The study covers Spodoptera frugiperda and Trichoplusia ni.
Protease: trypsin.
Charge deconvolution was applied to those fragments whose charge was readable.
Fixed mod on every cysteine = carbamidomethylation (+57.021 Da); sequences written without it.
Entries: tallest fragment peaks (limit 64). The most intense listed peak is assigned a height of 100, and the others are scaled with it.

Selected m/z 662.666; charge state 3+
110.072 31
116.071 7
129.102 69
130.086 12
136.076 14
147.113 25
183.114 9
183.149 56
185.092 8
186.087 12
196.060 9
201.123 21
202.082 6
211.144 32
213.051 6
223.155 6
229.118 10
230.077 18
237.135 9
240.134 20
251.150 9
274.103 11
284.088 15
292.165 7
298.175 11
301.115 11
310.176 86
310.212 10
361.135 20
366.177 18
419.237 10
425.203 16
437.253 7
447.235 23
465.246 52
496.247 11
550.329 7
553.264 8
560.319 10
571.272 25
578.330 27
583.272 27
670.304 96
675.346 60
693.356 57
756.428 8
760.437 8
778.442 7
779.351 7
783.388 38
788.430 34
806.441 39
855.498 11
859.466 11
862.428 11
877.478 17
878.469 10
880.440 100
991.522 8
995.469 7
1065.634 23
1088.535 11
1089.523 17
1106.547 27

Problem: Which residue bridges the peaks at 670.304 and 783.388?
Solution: They sit 113.084 apart, and that matches leucine or isoleucine (L/I) (residue mass 113.084).

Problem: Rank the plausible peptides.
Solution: EVVHIDIANDPLSSADYK, secure

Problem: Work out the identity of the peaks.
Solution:
- 110.072: immonium H
- 129.102: y1-H2O
- 130.086: y1-NH3
- 136.076: immonium Y
- 147.113: y1
- 183.149: internal-PL-CO
- 186.087: internal-AN
- 201.123: a2
- 202.082: internal-ND-CO
- 211.144: internal-PL
- 223.155: internal-HI-CO
- 229.118: b2
- 230.077: internal-ND
- 237.135: internal-VH
- 251.150: internal-HI
- 274.103: internal-SAD
- 292.165: y2-H2O
- 298.175: internal-PLS
- 301.115: internal-AND
- 310.176: y2
- 361.135: internal-SSAD
- 366.177: internal-HID
- 425.203: y3
- 437.253: a4
- 447.235: b4-H2O
- 465.246: b4
- 560.319: b5-H2O
- 571.272: internal-PLSSAD
- 578.330: b5
- 583.272: y5
- 670.304: y6
- 675.346: b6-H2O
- 693.356: b6
- 778.442: a7
- 783.388: y7
- 788.430: b7-H2O
- 806.441: b7
- 859.466: b8-H2O
- 862.428: y8-H2O
- 877.478: b8
- 880.440: y8
- 991.522: b9
- 995.469: y9
- 1088.535: b10-H2O
- 1089.523: b10-NH3
- 1106.547: b10

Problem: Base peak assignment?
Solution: The annotation at m/z 880.440 is y8, which stands for the last 8 residues (PLSSADYK), charge 1+.

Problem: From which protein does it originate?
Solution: Phosphatidylinositol transfer protein alpha isoform (LOC118274636, A0A9R0DTC3, Spodoptera frugiperda), residues 143 to 160 (other genes whose proteins hold it: 1).

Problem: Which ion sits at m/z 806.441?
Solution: m/z 806.441, ion b7, the first 7 residues (EVVHIDI), charge 1+.